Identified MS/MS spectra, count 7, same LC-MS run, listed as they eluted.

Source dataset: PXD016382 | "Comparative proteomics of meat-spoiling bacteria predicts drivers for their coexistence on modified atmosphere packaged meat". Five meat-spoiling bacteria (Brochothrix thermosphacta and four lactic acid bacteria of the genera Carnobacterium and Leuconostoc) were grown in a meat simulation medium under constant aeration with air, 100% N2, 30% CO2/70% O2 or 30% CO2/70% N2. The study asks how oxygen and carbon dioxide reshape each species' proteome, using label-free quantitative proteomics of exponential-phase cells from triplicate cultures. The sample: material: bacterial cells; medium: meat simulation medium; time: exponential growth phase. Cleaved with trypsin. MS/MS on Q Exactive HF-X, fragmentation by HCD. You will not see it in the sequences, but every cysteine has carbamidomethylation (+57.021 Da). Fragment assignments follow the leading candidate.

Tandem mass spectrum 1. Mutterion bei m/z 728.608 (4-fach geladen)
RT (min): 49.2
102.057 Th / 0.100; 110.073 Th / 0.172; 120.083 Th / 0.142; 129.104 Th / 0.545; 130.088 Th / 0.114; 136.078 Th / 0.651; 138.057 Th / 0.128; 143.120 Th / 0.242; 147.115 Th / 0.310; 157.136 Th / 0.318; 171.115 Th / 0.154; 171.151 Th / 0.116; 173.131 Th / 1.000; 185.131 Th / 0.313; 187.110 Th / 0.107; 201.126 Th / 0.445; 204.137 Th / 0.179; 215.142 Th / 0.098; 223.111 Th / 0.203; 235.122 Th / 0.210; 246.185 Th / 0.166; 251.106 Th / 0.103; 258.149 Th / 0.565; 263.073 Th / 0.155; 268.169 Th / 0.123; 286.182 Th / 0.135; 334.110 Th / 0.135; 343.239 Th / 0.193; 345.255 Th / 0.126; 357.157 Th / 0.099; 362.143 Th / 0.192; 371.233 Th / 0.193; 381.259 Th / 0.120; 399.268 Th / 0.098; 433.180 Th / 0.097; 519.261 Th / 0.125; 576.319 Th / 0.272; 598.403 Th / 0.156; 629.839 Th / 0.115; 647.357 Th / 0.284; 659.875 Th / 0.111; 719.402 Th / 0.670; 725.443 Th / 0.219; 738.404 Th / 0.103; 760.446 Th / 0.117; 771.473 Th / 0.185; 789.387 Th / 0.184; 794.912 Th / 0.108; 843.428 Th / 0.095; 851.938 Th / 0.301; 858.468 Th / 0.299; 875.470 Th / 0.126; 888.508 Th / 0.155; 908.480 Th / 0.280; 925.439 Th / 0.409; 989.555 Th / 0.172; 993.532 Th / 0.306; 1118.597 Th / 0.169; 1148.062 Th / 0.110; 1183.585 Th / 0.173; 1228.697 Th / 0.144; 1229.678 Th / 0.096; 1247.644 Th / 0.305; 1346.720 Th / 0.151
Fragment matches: 147.115 y1 +K, 576.319 y5, 647.357 y6 +A, 760.446 y7 +L, 875.470 y8 +D, 1148.062 y20++, 1183.585 y21++ +A, 789.387 y21+++, 185.131 b2 +IA, 129.104 y1-H2O, 130.088 y1-NH3, 268.169 b3-CH4SO, 157.136 a2, 334.110 int(AM(ox)D), 362.143 int(M(ox)DV), 433.180 int(AM(ox)DV), 102.057 immonium E, 120.083 immonium F, 136.078 immonium Y
Best match: IAM(ox)DVASSEFYDKETGLYDLASEGRK 0.90
Likely also present: SLGLLNNQVEETYSGHVVVK, charge 3, m/z 729.40; its peaks: 201.126 b2, 246.185 y2, 258.149 b3, 345.255 y3, 371.233 b4, 725.443 y7, 888.508 y8, 989.555 y9, 1118.597 y10, 1247.644 y11, 1346.720 y12

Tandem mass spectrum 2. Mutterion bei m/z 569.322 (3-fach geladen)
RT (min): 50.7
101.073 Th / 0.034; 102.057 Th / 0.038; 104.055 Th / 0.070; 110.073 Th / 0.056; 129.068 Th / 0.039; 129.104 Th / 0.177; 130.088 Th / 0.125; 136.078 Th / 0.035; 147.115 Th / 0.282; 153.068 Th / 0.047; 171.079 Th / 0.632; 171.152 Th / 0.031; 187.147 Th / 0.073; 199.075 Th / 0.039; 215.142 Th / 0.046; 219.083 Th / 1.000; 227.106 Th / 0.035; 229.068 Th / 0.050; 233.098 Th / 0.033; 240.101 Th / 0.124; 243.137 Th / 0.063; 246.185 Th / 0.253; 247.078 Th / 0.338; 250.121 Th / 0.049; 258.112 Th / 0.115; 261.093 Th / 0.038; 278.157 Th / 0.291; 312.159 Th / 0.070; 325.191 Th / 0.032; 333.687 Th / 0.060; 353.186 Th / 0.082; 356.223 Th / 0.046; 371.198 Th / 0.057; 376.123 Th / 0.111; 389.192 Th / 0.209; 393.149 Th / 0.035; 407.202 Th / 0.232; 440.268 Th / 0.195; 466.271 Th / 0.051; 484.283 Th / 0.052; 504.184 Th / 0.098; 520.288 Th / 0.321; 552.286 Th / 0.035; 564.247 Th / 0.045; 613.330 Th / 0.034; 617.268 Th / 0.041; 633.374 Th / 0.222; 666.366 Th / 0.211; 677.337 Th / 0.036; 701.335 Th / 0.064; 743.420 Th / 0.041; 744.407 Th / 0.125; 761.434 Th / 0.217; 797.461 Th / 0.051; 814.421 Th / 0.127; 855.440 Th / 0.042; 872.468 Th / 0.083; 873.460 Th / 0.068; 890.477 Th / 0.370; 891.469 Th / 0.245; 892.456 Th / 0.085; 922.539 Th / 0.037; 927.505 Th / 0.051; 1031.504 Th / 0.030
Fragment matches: 440.268 y4, 666.366 y6 +PE, 333.687 y6++, 701.335 b6, 814.421 b7 +I, 927.505 b8 +L, 552.286 y5-NH3, 761.434 y7-H2O, 102.057 immonium E, 110.073 immonium H, 136.078 immonium Y
Best match: HYLETGILLPEPPAR 0.90
Likely also present: DMEQIIEMK, charge 2, m/z 568.78; its peaks: 147.115 y1, 247.078 b2, 278.157 y2, 376.123 b3, 407.202 y3, 504.184 b4, 520.288 y4, 617.268 b5, 633.374 y5, 890.477 y7

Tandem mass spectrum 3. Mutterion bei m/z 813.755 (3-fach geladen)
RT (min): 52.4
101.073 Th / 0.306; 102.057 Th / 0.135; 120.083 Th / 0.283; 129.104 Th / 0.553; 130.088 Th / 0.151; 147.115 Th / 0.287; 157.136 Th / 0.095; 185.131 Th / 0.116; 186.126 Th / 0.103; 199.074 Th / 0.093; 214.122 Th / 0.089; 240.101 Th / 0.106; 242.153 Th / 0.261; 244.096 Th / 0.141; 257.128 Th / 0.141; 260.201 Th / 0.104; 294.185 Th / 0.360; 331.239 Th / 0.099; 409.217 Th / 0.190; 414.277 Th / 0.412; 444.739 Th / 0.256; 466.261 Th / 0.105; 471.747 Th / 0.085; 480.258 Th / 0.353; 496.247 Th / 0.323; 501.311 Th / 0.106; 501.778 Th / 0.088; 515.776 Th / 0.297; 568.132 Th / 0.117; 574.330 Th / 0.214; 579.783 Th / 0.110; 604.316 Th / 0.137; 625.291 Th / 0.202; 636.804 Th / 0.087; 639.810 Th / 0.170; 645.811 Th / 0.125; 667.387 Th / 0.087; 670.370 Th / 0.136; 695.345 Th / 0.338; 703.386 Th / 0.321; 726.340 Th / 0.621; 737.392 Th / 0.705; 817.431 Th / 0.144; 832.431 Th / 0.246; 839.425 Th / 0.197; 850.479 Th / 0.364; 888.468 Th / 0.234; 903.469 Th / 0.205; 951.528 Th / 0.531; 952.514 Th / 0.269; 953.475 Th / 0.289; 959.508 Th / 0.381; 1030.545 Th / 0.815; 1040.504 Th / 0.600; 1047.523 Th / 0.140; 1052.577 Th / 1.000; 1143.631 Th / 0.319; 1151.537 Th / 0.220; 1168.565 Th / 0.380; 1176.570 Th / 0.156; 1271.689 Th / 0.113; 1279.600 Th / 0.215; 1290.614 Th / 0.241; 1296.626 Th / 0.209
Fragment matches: 147.115 y1 +K, 294.185 y2 +F, 496.247 y4 +SD, 625.291 y5 +E, 726.340 y6 +T, 839.425 y7 +I, 953.475 y8 +N, 1040.504 y9 +S, 1168.565 y10 +Q, 1296.626 y11 +Q, 817.431 b7, 409.217 b7++, 888.468 b8 +A, 444.739 b8++, 959.508 b9 +A, 480.258 b9++, 1030.545 b10 +A, 515.776 b10++, 1143.631 b11 +L, 1271.689 b12 +Q, 129.104 y1-H2O, 130.088 y1-NH3, 1151.537 y10-NH3, 1279.600 y11-NH3, 639.810 y11-H2O++, 471.747 b9-NH3++, 157.136 int(AL-CO), 185.131 int(AL), 214.122 int(AAA), 242.153 int(QL), 244.096 int(DQ), 257.128 int(QQ), 101.073 immonium Q, 102.057 immonium E, 120.083 immonium F
Best match: KQLGDQFAAALQQSNITESDFK 0.99
Likely also present: KFEQAVEAGSENVTTLYNEAIK, charge 3, m/z 814.42; its peaks: 260.201 y2, 331.239 y3, 574.330 y5, 604.316 b5, 703.386 b6, 737.392 y6, 832.431 b7, 850.479 y7, 903.469 b8, 951.528 y8, 1047.523 b10, 1052.577 y9, 1176.570 b11, 1290.614 b12

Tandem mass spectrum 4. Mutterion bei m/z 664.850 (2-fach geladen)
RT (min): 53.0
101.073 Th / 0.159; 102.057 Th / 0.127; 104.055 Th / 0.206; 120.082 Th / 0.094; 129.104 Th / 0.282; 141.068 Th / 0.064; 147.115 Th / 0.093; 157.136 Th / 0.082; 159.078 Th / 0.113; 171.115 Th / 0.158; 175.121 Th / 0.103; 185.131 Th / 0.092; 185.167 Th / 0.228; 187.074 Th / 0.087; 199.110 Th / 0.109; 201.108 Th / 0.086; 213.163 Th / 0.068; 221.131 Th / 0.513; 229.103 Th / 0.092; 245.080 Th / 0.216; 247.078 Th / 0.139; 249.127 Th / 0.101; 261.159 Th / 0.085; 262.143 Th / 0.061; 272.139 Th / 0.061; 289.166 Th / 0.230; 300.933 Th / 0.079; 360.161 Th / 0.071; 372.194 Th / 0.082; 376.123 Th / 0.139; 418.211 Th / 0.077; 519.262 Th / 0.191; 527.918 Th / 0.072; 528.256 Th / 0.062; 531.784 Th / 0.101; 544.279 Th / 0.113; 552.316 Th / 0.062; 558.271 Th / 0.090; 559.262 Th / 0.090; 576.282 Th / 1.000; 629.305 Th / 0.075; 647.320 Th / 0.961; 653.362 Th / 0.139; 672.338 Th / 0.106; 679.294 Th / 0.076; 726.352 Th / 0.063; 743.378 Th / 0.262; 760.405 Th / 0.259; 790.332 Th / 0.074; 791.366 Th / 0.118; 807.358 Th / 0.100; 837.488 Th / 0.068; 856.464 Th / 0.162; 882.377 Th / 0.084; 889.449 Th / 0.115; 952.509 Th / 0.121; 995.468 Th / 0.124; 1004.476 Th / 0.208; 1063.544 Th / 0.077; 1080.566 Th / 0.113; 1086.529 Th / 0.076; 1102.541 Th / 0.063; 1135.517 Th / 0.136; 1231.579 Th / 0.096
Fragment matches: 147.115 y1 +K, 552.316 y4 +YLE, 653.362 y5 +T, 837.488 y7 +AI, 952.509 y8 +D, 1080.566 y9 +Q, 249.127 b2 +TF, 129.104 y1-H2O, 1063.544 y9-NH3, 531.784 y9-H2O++, 360.161 b3-NH3, 221.131 a2, 101.073 immonium Q, 102.057 immonium E, 120.082 immonium F
Best match: TFQDAITYLEK 0.99
Likely also present: GESLKPVMDEVQCWADK, charge 3, m/z 664.66; its peaks: 187.074 b2, 262.143 y2, 519.262 y4, 679.294 y5, 807.358 y6, 1086.529 b10

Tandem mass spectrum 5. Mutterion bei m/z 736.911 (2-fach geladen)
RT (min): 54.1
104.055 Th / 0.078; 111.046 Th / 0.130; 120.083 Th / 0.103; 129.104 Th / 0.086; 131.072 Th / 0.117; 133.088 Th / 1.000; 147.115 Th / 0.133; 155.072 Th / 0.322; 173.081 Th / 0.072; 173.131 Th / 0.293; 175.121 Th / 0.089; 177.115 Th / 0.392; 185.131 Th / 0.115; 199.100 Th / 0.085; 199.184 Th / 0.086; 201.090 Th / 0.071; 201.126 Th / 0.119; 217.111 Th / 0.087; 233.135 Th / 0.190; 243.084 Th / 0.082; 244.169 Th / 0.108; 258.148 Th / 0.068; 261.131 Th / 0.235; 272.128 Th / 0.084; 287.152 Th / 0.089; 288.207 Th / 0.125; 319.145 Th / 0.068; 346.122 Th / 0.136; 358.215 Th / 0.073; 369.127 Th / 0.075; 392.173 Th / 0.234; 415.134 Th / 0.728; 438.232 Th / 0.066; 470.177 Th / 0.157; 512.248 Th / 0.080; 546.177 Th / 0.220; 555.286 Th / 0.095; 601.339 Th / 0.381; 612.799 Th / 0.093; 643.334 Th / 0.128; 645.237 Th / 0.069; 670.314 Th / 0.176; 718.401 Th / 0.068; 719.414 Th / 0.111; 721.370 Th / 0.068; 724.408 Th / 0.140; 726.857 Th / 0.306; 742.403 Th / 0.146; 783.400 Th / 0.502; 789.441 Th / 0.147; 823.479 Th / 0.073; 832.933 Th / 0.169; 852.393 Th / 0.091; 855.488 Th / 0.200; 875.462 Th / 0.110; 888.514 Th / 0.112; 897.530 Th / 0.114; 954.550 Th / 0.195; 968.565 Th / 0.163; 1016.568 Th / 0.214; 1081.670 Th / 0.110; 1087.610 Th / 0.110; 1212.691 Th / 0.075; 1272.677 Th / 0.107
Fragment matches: 147.115 y1 +K, 643.334 y5, 742.403 y6 +V, 855.488 y7 +L, 954.550 y8 +V, 201.126 b2 +SL, 258.148 b3 +G, 129.104 y1-H2O, 173.131 a2, 104.055 immonium M, 120.083 immonium F
Best match: SLGNFVLVHDMIK 0.90
Likely also present: IAEAAGAVAVMALER, charge 2, m/z 736.41; its peaks: 175.121 y1, 185.131 b2, 718.401 y6, 789.441 y7, 888.514 y8, 1016.568 y10, 1087.610 y11

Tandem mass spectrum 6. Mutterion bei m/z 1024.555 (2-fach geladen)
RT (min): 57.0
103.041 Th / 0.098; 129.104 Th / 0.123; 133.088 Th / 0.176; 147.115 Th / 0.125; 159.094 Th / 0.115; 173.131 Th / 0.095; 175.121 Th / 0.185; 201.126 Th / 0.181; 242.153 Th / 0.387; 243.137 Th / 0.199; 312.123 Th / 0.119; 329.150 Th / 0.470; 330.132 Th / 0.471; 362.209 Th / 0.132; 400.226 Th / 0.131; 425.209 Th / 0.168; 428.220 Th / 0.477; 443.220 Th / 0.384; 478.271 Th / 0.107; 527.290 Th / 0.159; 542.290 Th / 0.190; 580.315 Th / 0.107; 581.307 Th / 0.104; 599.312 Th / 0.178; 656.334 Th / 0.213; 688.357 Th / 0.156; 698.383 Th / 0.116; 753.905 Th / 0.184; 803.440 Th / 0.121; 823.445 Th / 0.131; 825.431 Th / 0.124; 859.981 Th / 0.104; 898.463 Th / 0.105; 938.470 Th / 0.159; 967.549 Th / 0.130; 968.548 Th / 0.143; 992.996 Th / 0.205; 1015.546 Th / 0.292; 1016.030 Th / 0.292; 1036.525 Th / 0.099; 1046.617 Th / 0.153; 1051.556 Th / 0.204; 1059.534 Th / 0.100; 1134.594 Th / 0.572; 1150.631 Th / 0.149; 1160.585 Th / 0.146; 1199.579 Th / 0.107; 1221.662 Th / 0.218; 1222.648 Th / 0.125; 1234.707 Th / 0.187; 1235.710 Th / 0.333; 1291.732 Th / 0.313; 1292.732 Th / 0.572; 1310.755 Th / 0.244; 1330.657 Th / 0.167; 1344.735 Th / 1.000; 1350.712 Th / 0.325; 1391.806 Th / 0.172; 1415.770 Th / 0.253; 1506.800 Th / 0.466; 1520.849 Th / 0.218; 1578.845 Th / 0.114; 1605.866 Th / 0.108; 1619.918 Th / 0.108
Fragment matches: 147.115 y1 +K, 362.209 y3 +SQ, 580.315 y5 +FA, 823.445 y7 +KD, 938.470 y8 +D, 1051.556 y9 +I, 1150.631 y10 +V, 1221.662 y11 +A, 1350.712 y12 +E, 1506.800 y14 +GV, 753.905 y14++, 1605.866 y15 +V, 803.440 y15++, 859.981 y16++ +L, 330.132 b3 +EAE, 443.220 b4 +L, 542.290 b5 +V, 599.312 b6 +G, 698.383 b7 +V, 898.463 b9 +EA, 129.104 y1-H2O, 312.123 b3-H2O, 425.209 b4-H2O, 581.307 b6-H2O, 1015.546 parent-H2O++, 1016.030 parent-NH3++
Best match: EAELVGVEAVIDKDFASQK 0.90
Likely also present: DVNVVEVGPGIGALTEHLAR, charge 2, m/z 1023.57; its peaks: 175.121 y1, 329.150 b3, 428.220 b4, 527.290 b5, 656.334 b6, 967.549 y9, 1234.707 y12, 1291.732 y13

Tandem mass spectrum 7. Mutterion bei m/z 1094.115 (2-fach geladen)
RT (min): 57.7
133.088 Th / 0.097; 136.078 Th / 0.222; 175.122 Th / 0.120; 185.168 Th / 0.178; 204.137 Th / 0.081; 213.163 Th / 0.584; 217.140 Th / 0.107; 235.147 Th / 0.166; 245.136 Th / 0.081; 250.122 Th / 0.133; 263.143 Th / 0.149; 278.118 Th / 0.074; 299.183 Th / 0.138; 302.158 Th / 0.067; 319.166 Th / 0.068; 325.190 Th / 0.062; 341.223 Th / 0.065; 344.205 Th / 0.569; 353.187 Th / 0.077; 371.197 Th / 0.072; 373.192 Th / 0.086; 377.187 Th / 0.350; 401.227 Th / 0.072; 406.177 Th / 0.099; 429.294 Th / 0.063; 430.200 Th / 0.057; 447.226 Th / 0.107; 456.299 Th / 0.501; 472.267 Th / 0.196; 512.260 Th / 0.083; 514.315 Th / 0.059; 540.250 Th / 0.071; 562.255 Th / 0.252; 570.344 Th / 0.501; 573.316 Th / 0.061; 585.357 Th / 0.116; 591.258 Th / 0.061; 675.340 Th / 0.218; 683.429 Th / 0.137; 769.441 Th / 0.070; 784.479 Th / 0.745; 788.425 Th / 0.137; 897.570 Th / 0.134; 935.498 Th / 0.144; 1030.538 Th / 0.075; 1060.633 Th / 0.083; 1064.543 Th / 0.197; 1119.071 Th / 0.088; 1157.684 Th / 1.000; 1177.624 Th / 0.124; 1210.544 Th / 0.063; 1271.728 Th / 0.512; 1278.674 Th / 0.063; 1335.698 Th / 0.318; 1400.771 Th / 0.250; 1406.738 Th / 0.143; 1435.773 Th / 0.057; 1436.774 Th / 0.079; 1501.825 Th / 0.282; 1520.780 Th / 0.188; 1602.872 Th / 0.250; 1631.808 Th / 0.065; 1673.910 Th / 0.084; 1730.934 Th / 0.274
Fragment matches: 175.122 y1 +R, 456.299 y4 +PAI, 570.344 y5 +N, 683.429 y6 +I, 784.479 y7 +T, 897.570 y8 +I, 1060.633 y9 +Y, 1157.684 y10 +P, 1271.728 y11 +N, 1400.771 y12 +E, 1501.825 y13 +T, 1602.872 y14 +T, 1673.910 y15 +A, 1730.934 y16 +G, 213.163 b2 +VI, 344.205 b3 +M, 514.315 b5 +IG, 585.357 b6 +A, 1030.538 b10, 769.441 b8-H2O, 185.168 a2, 217.140 int(IM-CO), 245.136 int(IM), 302.158 int(MIG), 325.190 int(INP), 136.078 immonium Y
Best match: VIMIGATTENPYITINPAIR 0.99
Likely also present: YVNYQNAGTIEFLLDQDGK, charge 2, m/z 1094.55; its peaks: 204.137 y2, 263.143 b2, 319.166 y3, 377.187 b3, 447.226 y4, 540.250 b4, 562.255 y5, 675.340 y6, 788.425 y7, 935.498 y8, 1064.543 y9, 1177.624 y10, 1278.674 y11, 1335.698 y12, 1406.738 y13, 1520.780 y14